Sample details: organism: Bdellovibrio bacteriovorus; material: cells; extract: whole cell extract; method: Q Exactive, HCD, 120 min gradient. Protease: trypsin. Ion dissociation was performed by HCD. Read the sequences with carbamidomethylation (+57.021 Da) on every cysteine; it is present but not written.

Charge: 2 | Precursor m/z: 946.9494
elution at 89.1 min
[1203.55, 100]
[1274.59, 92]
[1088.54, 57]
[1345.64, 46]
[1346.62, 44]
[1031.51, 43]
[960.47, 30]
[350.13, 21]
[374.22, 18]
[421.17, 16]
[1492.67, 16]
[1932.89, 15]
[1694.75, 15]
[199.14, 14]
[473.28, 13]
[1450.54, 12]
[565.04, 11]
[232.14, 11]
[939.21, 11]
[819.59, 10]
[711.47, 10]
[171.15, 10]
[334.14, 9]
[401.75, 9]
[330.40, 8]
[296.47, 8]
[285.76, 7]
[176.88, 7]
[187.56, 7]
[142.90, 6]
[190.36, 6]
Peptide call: VVSDFAAN(+0.98)GATEQEVAAGR
Estimated probability: 0.99
Share of listed intensity explained: 75%
Cleavages seen: 11 of 18
Protein match: Peptidase, M16 family (Bd1078, Q6MNZ4)
Protein positions: 368-386
Taxon: Bdellovibrio bacteriovorus
Precursor neutral mass: 1891.884 Da
Residues the ladder does not order: S3-D4, T11-E14, G18-R19
Fragment ions: a2 at 171.15 | b2 at 199.14 | y2 at 232.14 | int DFA at 334.14 | int SDF at 350.13 | y4 at 374.22 | int SDFA at 421.17 | y5 at 473.28 | y9 at 960.47 | y10 at 1031.51 | y11 at 1088.54 | y12 at 1203.55 | y13 at 1274.59 | y14 at 1345.64 | y15 at 1492.67 | y17 at 1694.75